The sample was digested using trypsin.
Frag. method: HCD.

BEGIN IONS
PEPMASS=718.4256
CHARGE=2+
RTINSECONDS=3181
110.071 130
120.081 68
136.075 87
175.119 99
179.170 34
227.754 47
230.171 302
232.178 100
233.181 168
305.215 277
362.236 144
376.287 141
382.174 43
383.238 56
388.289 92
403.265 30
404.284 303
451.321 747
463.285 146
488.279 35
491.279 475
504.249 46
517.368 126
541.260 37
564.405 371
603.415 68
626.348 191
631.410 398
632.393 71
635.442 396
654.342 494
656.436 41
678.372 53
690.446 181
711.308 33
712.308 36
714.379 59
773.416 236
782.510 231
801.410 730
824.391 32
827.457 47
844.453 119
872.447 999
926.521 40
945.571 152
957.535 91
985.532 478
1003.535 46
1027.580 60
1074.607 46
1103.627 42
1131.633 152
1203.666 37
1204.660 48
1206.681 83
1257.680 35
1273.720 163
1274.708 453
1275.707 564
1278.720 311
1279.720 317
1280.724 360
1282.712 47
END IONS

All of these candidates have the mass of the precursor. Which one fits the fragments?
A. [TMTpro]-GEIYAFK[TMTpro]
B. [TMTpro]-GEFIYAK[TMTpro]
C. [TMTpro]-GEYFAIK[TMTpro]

Option C, [TMTpro]-GEYFAIK[TMTpro].

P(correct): 0.99
What each peak is: b5 = 872.447, y1 = 451.321, b4 = 801.410, b3 = 654.342, b6 = 985.532, b2 = 491.279, y3 = 635.442, y2 = 564.405, intact tag = 305.215, a4 = 773.416, y4 = 782.510, a3 = 626.348, y5 = 945.571, a2 = 463.285, b1 = 362.236, a5 = 844.453, a6 = 957.535, immonium Y = 136.075, immonium F = 120.081, y6 = 1074.607, int(YFA) = 382.174